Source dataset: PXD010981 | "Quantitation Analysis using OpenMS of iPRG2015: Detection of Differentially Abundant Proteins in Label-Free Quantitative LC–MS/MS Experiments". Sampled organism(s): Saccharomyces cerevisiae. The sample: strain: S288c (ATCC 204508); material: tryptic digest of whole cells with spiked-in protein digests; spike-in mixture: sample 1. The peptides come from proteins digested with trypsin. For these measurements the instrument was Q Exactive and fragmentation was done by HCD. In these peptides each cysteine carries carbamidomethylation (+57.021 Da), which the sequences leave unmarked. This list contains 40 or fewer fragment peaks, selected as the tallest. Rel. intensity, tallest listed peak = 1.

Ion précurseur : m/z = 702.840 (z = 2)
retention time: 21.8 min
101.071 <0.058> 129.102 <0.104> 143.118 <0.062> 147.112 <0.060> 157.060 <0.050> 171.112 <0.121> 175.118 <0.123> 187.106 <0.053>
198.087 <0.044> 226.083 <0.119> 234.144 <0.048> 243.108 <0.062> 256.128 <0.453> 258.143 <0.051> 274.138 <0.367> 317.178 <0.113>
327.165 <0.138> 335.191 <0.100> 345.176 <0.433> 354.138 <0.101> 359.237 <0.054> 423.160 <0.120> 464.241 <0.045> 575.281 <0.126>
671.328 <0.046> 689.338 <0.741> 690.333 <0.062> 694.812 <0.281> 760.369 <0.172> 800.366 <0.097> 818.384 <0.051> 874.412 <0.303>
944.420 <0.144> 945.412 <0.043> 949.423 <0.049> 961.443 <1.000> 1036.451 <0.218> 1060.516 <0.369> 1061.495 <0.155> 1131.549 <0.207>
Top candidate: SSVAVSNANNSQAR (confident, 99%)
Bonds covered: 8 of 13
Organism: Saccharomyces cerevisiae
Residues the ladder does not order: S1-V3, N10-A13
Peak annotations:
101.071 → imm. Q
143.118 → int VA-28
157.060 → b2-18
171.112 → int VA
175.118 → y1
187.106 → int SV
256.128 → b3-18
258.143 → int SVA
274.138 → b3
327.165 → b4-18
345.176 → b4
575.281 → y5
671.328 → y6-18
689.338 → y6
760.369 → y7
874.412 → y8
944.420 → y9-17
961.443 → y9
1060.516 → y10
1131.549 → y11